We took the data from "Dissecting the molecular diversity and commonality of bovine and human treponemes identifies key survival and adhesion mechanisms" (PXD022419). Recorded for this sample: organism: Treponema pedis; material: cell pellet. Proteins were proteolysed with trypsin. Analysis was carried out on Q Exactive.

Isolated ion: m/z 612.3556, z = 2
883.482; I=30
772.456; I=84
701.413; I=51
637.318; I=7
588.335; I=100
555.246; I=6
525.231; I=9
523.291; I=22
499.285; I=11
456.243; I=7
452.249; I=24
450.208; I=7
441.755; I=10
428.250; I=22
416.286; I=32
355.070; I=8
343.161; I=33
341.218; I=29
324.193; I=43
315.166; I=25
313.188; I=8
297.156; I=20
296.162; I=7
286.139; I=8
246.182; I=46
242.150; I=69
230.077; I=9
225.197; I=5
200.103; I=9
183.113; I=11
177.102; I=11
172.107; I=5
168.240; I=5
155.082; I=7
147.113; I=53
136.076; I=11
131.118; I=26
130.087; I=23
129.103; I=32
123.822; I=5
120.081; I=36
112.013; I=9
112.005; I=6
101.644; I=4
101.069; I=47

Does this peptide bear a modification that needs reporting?
Yes, this peptide carries cyclisation to pyroglutamate on the N-terminus.

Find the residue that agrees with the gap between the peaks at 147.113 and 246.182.
The spacing comes out at 99.069. That corresponds to valine (V), residue mass 99.068.

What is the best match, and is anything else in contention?
[-17.0265]-QVLQALGDGIVK
Estimated probability: 0.99

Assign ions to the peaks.
101.069 immonium Q, 129.103 y1-H2O, 130.087 y1-NH3, 147.113 y1, 172.107 internal QA-CO, 183.113 a2, 200.103 internal QA, 230.077 internal GDG, 242.150 internal LQ, 246.182 y2, 286.139 internal LGD, 313.188 internal LQA, 324.193 b3, 341.218 internal VLQ, 343.161 internal LGDG, 416.286 y4, 441.755 y9-H2O++, 452.249 b4, 523.291 b5, 588.335 y6, 701.413 y7, 772.456 y8, 883.482 y9-NH3